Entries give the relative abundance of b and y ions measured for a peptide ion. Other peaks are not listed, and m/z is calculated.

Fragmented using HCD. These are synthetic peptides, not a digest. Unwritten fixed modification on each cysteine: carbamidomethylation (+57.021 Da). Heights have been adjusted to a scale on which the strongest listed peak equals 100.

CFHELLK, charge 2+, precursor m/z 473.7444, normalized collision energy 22
147.113:57 (y1)
260.197:19 (y2)
308.106:23 (b2)
320.195:27 (y5^2+)
344.150:2 (b5^2+)
373.281:14 (y3)
393.729:8 (y6^2+)
445.165:23 (b3)
502.324:24 (y4)
574.208:21 (b4)
639.382:100 (y5)
687.292:45 (b5)
786.451:11 (y6)
800.376:75 (b6)

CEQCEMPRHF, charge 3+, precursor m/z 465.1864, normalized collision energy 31
166.086:11 (y1)
278.653:9 (y4^2+)
290.081:24 (b2)
303.145:9 (y2)
344.173:8 (y5^2+)
408.695:3 (y6^2+)
418.139:14 (b3)
459.246:7 (y3)
488.710:13 (y7^2+)
546.207:1 (b8^2+)
552.739:3 (y8^2+)
556.299:100 (y4)
578.170:7 (b4)
614.736:1 (b9^2+)
617.261:2 (y9^2+)
687.340:21 (y5)
707.212:4 (b5)
816.382:12 (y6)
976.413:8 (y7)
1091.407:1 (b8)

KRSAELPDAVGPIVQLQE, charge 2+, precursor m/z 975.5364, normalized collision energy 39
148.060:7 (y1)
276.119:26 (y2)
285.203:8 (b2)
372.235:4 (b3)
389.203:8 (y3)
443.272:6 (b4)
484.762:30 (b9^2+)
517.262:3 (y4)
534.296:8 (b10^2+)
562.807:18 (b11^2+)
572.315:62 (b5)
611.333:25 (b12^2+)
616.330:1 (y5)
667.875:16 (b13^2+)
685.399:38 (b6)
717.409:5 (b14^2+)
781.438:3 (b15^2+)
782.452:5 (b7)
897.479:100 (b8)
968.516:34 (b9)
1067.584:35 (b10)
1124.606:50 (b11)
1221.659:2 (b12)
1334.743:5 (b13)
1433.811:2 (b14)

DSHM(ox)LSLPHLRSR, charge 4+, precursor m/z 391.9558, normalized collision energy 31
175.119:7 (y1)
203.066:1 (b2)
223.470:1 (y5^3+)
244.084:1 (b4^2+)
255.821:6 (y6^3+)
262.151:1 (y2)
266.172:2 (y4^2+)
334.701:14 (y5^2+)
340.125:5 (b3)
344.142:3 (b6^2+)
383.228:100 (y6^2+)
409.233:1 (y10^3+)
418.252:1 (y3)
439.770:13 (y7^2+)
454.919:2 (y11^3+)
483.286:13 (y8^2+)
483.930:1 (y12^3+)
487.161:6 (b4)
531.336:3 (y4)
539.828:4 (y9^2+)
600.245:3 (b5)
613.345:1 (y10^2+)
668.395:2 (y5)
687.277:4 (b6)
765.448:1 (y6)

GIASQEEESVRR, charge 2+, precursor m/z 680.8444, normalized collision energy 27
171.113:69 (b2)
175.119:100 (y1)
242.150:24 (b3)
516.757:27 (y8^2+)
517.320:71 (y4)
560.273:28 (y9^2+)
595.792:98 (y10^2+)
646.363:64 (y5)
775.406:55 (y6)
1186.570:99 (b11)